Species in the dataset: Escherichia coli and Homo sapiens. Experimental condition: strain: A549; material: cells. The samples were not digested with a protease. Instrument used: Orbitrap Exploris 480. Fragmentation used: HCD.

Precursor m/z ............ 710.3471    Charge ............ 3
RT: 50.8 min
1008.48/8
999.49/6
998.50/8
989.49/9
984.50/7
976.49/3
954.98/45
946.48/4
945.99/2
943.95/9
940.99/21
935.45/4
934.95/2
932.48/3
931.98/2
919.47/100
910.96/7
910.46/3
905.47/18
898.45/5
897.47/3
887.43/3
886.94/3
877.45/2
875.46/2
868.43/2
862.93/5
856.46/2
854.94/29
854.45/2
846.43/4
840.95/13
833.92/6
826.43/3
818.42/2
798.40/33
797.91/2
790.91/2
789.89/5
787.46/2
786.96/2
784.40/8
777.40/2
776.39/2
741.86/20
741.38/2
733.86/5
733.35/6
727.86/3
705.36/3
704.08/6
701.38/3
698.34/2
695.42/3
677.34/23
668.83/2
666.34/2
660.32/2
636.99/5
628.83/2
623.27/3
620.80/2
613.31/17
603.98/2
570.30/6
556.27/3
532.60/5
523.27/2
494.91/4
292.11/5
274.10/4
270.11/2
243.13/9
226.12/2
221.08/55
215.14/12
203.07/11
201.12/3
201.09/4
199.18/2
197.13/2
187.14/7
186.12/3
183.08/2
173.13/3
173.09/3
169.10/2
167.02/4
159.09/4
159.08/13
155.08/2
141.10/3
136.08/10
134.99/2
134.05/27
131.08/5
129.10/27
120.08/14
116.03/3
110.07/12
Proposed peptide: IENHEGVRRFDEILEASD (almost certain)
Modifications: none
Theoretical neutral mass: 2128.0185 Da
Matched intensity: 63%
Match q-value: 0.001
Source protein: Pyruvate kinase PKM (PKM, P14618)
Position in protein: 271-288
Organism: Homo sapiens
Precursor neutral mass: 2128.019 Da
Order not shown by the fragments: N3-E5, G6-D11
Assigned peaks: 110.07 is H immonium, 116.03 is y1-H2O, 120.08 is F immonium, 131.08 is int AS-CO, 134.05 is y1, 159.08 is int AS, 173.09 is int EA-CO, 183.08 is int EA-H2O, 201.09 is int EA, 203.07 is y2-H2O, 215.14 is a2, 221.08 is y2, 243.13 is b2, 274.10 is y3-H2O, 292.11 is y3, 623.27 is b5, 668.83 is b11-NH3²⁺, 677.34 is b11²⁺, 733.35 is b12-NH3²⁺, 741.86 is b12²⁺, 789.89 is b13-NH3²⁺, 798.40 is b13²⁺, 846.43 is b14-NH3²⁺, 854.94 is b14²⁺, 910.46 is b15-H2O²⁺, 910.96 is b15-NH3²⁺, 919.47 is b15²⁺, 934.95 is y16-H2O²⁺, 935.45 is y16-H2O²⁺ M+1, 943.95 is y16²⁺, 945.99 is b16-H2O²⁺, 946.48 is b16-NH3²⁺, 954.98 is b16²⁺, 989.49 is b17-H2O²⁺, 998.50 is b17²⁺, 1008.48 is y17²⁺